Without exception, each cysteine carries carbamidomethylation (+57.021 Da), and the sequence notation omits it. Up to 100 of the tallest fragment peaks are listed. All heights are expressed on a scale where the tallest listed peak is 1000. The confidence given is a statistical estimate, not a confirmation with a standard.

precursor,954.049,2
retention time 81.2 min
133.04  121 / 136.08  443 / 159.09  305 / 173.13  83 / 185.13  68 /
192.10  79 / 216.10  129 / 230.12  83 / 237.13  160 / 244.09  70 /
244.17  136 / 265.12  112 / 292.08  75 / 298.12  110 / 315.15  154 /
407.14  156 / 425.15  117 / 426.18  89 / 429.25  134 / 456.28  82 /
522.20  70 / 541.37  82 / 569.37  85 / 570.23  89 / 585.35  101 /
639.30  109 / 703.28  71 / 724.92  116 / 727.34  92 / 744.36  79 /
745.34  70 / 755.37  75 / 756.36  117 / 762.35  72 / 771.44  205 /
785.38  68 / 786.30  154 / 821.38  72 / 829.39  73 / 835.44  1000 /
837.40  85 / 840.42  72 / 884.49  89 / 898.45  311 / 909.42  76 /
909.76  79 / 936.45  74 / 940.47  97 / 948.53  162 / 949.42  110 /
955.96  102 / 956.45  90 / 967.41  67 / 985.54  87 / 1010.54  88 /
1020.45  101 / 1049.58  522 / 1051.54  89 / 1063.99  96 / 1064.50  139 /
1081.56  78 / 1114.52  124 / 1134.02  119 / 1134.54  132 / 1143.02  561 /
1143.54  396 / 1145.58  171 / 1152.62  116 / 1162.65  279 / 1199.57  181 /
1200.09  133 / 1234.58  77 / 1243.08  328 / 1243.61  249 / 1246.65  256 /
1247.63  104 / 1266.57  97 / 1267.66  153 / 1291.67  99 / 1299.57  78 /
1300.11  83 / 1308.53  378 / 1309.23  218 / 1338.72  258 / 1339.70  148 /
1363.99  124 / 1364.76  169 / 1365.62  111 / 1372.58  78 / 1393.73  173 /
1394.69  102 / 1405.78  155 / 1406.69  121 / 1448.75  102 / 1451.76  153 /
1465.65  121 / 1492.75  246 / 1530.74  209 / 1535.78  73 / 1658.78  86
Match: KVDIIADAAYSIFQKPK, good
Modified residues: none
Theoretical neutral mass: 1906.0564 Da
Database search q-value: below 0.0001
Protein: Hydroxysteroid dehydrogenase-like protein 2 (HSDL2, Q6YN16)
Position in protein: 220-236
Stretches of unproven order: K1-I4, Y10-Q14, P16-K17
Annotation:
| m/z | ion |
|---|---|
| 136.08 | immonium Y |
| 244.17 | y2 |
| 456.28 | b4 |
| 569.37 | b5 |
| 1010.54 | y8 |
| 1152.62 | y10 |
| 1267.66 | y11 |
| 1338.72 | y12 |
| 1451.76 | y13 |
| 1535.78 | b14 |

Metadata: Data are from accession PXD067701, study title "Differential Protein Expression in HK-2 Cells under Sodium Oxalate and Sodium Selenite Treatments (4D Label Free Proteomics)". Organism: Homo sapiens. The sample: strain: HK-2; material: cells. Digestion: trypsin. Which instrument and fragmentation? Q Exactive and HCD.